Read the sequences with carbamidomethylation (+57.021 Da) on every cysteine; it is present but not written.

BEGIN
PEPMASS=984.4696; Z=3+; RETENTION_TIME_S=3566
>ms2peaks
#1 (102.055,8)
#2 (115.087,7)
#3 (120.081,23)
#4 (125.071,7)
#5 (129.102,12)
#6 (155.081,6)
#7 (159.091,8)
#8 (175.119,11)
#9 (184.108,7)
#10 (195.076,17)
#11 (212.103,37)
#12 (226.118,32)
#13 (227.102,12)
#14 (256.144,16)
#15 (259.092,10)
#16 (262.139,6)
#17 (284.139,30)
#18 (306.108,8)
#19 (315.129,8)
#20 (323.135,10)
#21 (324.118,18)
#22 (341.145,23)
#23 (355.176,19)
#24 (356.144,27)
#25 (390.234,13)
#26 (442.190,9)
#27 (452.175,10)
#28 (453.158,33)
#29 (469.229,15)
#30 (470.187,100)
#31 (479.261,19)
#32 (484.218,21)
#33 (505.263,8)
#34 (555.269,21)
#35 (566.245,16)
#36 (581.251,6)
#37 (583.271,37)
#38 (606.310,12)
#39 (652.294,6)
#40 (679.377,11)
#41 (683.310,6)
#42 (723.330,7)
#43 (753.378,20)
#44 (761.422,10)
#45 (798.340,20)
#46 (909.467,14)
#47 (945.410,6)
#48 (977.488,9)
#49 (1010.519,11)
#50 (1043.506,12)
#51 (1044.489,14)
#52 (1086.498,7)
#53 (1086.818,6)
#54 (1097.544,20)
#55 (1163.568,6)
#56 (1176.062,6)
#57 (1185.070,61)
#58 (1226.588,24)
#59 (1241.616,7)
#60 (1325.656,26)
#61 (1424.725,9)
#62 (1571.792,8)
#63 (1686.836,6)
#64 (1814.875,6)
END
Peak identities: 262.139 [y2 +DK] | 390.234 [y3 +K] | 505.263 [y4 +D] | 606.310 [y5 +T] | 753.378 [y6 +F] | 909.467 [y8 +GV] | 1010.519 [y9 +T] | 1097.544 [y10 +S] | 1226.588 [y11 +E] | 1325.656 [y12 +V] | 1424.725 [y13 +V] | 1571.792 [y14 +F] | 1686.836 [y15 +D] | 1814.875 [y17 +GA] | 1043.506 [y20^2 +AEA] | 1185.070 [y22^2 +PW] | 1241.616 [y23^2 +I] | 212.103 [b2 +NP] | 341.145 [b3 +E] | 470.187 [b4 +E] | 583.271 [b5 +I] | 129.102 [y1-H2O] | 1176.062 [y22-H2O^2] | 195.076 [b2-NH3] | 323.135 [b3-H2O] | 324.118 [b3-NH3] | 452.175 [b4-H2O] | 453.158 [b4-NH3] | 566.245 [b5-NH3] | 184.108 [a2] | 442.190 [a4] | 227.102 [internal PE] | 256.144 [internal PW-CO] | 259.092 [internal EE] | 284.139 [internal PW] | 315.129 [internal AGAD] | 355.176 [internal PWA] | 356.144 [internal PEE] | 469.229 [internal PEEI] | 484.218 [internal PWAE] | 102.055 [E immonium] | 120.081 [F immonium] | 159.091 [W immonium]
Match: NPEEIPWAEAGADFVVESTGVFTDKDK
Confidence: high
Mods: none | Calculated mass: 2950.3872 Da | Error: -0.1 ppm | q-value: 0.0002 | Measured neutral mass: 2950.387 Da | Order not shown by the fragments: N1-P2, P6-W7, A8-A10, G11-A12, G20-V21, D26-K27

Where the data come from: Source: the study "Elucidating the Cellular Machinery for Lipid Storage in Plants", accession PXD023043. The sample under study is from Nicotiana benthamiana. Recorded for this sample: material: leaf GFP affinity capture eluate; extract: GFP-Trap pull-down, in-gel trypsin digest. The proteins were cleaved with trypsin. Acquisition was done on Q Exactive.